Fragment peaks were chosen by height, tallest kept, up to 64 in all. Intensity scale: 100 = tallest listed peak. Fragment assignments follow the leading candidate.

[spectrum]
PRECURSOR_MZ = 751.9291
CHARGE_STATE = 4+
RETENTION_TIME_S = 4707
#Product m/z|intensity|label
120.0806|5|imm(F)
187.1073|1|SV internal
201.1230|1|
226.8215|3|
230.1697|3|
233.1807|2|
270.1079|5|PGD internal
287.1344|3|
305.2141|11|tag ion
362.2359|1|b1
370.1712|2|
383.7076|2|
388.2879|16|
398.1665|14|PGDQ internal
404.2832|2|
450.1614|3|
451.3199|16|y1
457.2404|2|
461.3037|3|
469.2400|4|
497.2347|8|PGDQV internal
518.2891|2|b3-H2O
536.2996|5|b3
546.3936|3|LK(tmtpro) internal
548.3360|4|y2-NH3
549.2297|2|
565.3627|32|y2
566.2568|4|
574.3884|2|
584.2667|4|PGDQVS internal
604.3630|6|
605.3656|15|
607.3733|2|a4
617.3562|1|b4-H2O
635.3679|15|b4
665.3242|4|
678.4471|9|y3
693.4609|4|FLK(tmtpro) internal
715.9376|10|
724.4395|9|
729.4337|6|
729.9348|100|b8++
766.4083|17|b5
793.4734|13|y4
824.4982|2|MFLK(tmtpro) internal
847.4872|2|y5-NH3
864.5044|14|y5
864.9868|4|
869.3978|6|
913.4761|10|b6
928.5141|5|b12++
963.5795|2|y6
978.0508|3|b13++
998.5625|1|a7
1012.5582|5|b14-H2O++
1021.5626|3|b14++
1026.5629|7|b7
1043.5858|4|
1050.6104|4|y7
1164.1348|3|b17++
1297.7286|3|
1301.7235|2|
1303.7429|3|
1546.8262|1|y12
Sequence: (tmtpro)-GSSVMFLK(tmtpro)PGDQVSVADLNK(tmtpro)
Match probability: 99%
Mods: a TMTpro tag on the N-terminus, a TMTpro tag on K8 and a TMTpro tag on K20
Molecular formula: C115[13C]21H225N27[15N]6O39S
Monoisotopic mass: 3003.6885 Da
Mass error: -0.4 ppm
Explained intensity: 73%
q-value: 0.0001
Measured neutral mass: 3003.687 Da

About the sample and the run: Cleaved with trypsin. Data were collected on Orbitrap Fusion Lumos.